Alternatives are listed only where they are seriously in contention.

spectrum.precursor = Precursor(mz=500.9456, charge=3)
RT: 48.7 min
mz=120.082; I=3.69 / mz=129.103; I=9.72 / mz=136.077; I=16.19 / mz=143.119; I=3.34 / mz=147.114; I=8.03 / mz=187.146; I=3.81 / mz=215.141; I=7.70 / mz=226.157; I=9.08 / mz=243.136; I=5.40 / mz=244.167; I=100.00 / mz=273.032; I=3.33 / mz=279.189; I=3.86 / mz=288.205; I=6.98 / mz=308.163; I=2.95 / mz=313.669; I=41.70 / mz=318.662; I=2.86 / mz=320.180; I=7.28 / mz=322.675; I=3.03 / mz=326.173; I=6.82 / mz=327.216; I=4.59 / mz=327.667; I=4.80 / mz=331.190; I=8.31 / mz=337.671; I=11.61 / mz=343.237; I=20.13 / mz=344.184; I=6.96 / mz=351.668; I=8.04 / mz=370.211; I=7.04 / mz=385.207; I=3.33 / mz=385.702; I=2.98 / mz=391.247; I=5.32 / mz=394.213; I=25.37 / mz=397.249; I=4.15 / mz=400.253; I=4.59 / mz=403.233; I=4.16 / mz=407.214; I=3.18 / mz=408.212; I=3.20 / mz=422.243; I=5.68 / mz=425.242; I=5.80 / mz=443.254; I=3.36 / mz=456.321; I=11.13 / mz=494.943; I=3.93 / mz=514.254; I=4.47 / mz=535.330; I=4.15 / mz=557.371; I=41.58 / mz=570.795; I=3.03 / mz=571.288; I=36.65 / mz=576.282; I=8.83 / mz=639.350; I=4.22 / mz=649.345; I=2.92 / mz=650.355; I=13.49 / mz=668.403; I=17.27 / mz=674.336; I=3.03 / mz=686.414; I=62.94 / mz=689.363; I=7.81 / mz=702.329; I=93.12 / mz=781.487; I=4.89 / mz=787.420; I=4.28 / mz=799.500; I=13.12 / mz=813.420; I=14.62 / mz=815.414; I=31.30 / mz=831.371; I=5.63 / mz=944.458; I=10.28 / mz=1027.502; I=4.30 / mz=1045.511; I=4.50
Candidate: GLREDMLETLVPK 99%
Chemical formula: C65H113N17O21S | Calculated monoisotopic mass: 1499.8018 Da | Backbone bonds with an ion: 9 of 12 | Species: Homo sapiens | Order not shown by the fragments: G1-R3, E4-D5
Peak assignments:
244.167 y2
702.329 b6
686.414 y6
557.371 y5
571.288 b5
815.414 b7
343.237 y3
668.403 y6-18
799.500 y7
456.321 y4
944.458 b8
129.103 y1-18
226.157 y2-18
351.668 b6^2
147.114 y1
215.141 internal-TL
344.184 internal-LET
326.173 internal-LET-18
243.136 internal-LE
391.247 y7-18^2
781.487 y7-18
327.216 b3
400.253 y7^2
1045.511 b9
514.254 b9-18^2
1027.502 b9-18
787.420 a7
494.943 prec-18^3
279.189 y5^2
187.146 internal-TL-28
443.254 internal-ETLV
143.119 a2
408.212 b7^2
674.336 a6
570.795 b10-18^2

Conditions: The material is from Homo sapiens. Peptide fragmentation: HCD.